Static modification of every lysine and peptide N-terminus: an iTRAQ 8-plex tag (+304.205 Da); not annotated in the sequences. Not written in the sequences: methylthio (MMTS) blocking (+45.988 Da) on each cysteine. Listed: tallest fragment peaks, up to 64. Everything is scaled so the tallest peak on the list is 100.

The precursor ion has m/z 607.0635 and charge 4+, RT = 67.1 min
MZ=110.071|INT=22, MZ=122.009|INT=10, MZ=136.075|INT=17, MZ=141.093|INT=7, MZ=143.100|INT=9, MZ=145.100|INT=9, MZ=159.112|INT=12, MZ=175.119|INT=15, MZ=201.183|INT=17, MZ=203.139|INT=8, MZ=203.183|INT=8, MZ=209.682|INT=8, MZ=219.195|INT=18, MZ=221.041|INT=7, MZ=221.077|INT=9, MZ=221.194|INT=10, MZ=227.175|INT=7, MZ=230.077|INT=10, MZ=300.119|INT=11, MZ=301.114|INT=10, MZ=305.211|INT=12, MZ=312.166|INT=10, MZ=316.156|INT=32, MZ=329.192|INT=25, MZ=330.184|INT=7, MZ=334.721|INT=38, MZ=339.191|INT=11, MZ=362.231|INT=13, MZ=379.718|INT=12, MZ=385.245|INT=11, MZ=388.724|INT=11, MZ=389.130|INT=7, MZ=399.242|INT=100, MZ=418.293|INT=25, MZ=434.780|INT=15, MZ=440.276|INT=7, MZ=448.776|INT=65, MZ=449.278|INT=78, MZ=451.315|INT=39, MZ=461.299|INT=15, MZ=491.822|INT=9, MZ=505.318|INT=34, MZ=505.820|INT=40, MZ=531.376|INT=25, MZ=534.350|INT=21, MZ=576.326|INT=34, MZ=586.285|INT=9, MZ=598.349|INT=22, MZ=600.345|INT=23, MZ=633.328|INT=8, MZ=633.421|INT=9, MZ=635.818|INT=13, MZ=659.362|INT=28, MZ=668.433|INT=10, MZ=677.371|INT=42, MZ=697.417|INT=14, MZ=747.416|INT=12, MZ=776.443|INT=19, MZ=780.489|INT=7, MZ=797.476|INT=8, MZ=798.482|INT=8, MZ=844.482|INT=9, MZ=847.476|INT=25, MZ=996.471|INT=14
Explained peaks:
m/z 301.114: int. NDA
m/z 305.211: cleaved tag
m/z 362.231: b1
m/z 451.315: y1
m/z 461.299: b2
m/z 534.350: y2-CH4SO
m/z 576.326: b3
m/z 598.349: y2
m/z 633.421: y3-CH4SO
m/z 659.362: b4-H2O
m/z 677.371: b4
m/z 697.417: y3
m/z 776.443: b5
m/z 780.489: y4-CH4SO
m/z 844.482: y4
m/z 847.476: b6
m/z 996.471: b7
Sequences that fit:
1. GVDTVACVSVNDAFVM[Oxidation]K	high, 99%
Theoretical neutral mass: 2424.2312 Da
Precursor mass error: -2.6 ppm
Matched intensity: 28%
Bond coverage: 11 of 16
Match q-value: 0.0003
Neutral mass: 2424.225 Da

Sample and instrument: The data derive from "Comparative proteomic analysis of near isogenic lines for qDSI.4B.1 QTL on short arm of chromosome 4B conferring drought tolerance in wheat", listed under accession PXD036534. The sample was prepared from Triticum aestivum. The sample: strain: near-isogenic line pair qDSI.4B.1-8; material: flag leaf; time: 7 days after anthesis; fraction: 8. Proteolytic enzyme: trypsin. Instrument | Q Exactive HF.